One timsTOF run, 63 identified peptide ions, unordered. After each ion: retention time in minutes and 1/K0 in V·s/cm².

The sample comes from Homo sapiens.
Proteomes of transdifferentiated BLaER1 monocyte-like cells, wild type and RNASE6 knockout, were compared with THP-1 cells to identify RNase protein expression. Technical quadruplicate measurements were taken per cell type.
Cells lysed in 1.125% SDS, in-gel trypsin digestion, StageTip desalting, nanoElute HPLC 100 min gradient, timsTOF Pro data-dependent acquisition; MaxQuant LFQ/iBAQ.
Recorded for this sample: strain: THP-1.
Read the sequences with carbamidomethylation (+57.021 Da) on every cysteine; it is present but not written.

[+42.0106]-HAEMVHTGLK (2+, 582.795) RT 14.7 min; 1/K0 = 0.892
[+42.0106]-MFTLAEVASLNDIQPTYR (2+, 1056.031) RT 95.3 min; 1/K0 = 1.281
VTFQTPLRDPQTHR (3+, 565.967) RT 28.3 min; 1/K0 = 0.834
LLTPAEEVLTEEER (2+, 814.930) RT 65.7 min; 1/K0 = 1.051
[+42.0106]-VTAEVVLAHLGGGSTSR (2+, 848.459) RT 67.7 min; 1/K0 = 1.119
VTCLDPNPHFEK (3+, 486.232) RT 28.2 min; 1/K0 = 0.763
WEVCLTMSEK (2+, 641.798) RT 61.3 min; 1/K0 = 0.922
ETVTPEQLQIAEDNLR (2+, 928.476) RT 65.9 min; 1/K0 = 1.115
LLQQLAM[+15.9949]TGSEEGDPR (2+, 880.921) RT 42.0 min; 1/K0 = 1.076
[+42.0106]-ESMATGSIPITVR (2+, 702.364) RT 62.7 min; 1/K0 = 0.954
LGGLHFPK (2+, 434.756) RT 31.8 min; 1/K0 = 0.787
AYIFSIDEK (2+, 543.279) RT 56.1 min; 1/K0 = 0.850
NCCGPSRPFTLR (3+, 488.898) RT 24.0 min; 1/K0 = 0.787
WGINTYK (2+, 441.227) RT 32.8 min; 1/K0 = 0.737
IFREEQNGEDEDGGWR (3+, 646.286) RT 27.3 min; 1/K0 = 0.821
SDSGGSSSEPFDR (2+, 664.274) RT 13.3 min; 1/K0 = 0.910
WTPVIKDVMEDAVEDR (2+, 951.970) RT 74.0 min; 1/K0 = 1.168
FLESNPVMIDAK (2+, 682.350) RT 55.7 min; 1/K0 = 0.968
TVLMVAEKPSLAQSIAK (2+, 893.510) RT 54.0 min; 1/K0 = 1.158
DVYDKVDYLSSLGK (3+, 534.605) RT 64.6 min; 1/K0 = 0.803
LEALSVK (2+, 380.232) RT 22.1 min; 1/K0 = 0.730
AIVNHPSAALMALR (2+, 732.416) RT 48.6 min; 1/K0 = 1.027
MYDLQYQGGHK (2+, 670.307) RT 21.6 min; 1/K0 = 0.945
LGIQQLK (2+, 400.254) RT 27.8 min; 1/K0 = 0.770
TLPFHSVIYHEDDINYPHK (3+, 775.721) RT 52.0 min; 1/K0 = 0.963
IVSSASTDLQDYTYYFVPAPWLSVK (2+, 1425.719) RT 92.1 min; 1/K0 = 1.384
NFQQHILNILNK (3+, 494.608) RT 64.6 min; 1/K0 = 0.765
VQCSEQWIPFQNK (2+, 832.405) RT 60.9 min; 1/K0 = 1.053
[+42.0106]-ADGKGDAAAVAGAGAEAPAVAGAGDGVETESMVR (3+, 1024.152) RT 64.0 min; 1/K0 = 1.263
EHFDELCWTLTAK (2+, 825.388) RT 66.0 min; 1/K0 = 1.015
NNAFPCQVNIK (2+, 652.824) RT 39.6 min; 1/K0 = 0.912
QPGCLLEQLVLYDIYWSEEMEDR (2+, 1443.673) RT 95.5 min; 1/K0 = 1.400
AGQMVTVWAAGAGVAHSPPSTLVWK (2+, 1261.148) RT 77.0 min; 1/K0 = 1.477
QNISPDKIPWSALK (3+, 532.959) RT 61.2 min; 1/K0 = 0.788
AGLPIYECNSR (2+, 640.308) RT 36.1 min; 1/K0 = 0.927
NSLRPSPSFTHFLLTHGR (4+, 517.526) RT 51.8 min; 1/K0 = 0.804
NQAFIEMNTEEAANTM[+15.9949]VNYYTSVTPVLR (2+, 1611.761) RT 88.1 min; 1/K0 = 1.478
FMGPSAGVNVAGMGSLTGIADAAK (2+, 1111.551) RT 80.2 min; 1/K0 = 1.310
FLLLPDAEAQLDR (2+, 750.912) RT 78.9 min; 1/K0 = 1.006
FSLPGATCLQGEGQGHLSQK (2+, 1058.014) RT 53.8 min; 1/K0 = 1.160
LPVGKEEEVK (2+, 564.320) RT 10.2 min; 1/K0 = 0.934
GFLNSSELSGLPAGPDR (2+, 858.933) RT 70.1 min; 1/K0 = 1.053
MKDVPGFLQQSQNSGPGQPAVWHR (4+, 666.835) RT 56.8 min; 1/K0 = 0.934
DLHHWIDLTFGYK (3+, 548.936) RT 78.2 min; 1/K0 = 0.804
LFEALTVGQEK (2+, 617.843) RT 54.9 min; 1/K0 = 0.930
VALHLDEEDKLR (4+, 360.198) RT 32.5 min; 1/K0 = 0.729
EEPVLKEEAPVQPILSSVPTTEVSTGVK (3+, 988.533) RT 73.3 min; 1/K0 = 1.005
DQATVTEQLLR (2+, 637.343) RT 50.6 min; 1/K0 = 0.948
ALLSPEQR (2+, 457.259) RT 18.6 min; 1/K0 = 0.790
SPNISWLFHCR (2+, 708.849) RT 68.7 min; 1/K0 = 1.003
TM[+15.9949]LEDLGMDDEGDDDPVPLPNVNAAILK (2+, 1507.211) RT 86.8 min; 1/K0 = 1.409
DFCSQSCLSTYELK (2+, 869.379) RT 60.2 min; 1/K0 = 1.060
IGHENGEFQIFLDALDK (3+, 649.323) RT 83.9 min; 1/K0 = 0.824
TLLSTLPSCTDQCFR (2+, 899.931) RT 65.7 min; 1/K0 = 1.091
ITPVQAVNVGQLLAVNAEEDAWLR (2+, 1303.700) RT 92.0 min; 1/K0 = 1.383
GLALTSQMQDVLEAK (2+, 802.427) RT 75.4 min; 1/K0 = 1.094
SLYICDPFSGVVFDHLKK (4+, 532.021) RT 79.2 min; 1/K0 = 0.799
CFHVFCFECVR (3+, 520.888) RT 62.7 min; 1/K0 = 0.813
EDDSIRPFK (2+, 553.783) RT 19.2 min; 1/K0 = 0.859
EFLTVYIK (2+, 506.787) RT 64.7 min; 1/K0 = 0.862
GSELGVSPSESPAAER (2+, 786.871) RT 28.0 min; 1/K0 = 0.990
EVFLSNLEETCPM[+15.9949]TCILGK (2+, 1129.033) RT 77.5 min; 1/K0 = 1.218
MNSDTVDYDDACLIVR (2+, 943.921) RT 62.9 min; 1/K0 = 1.104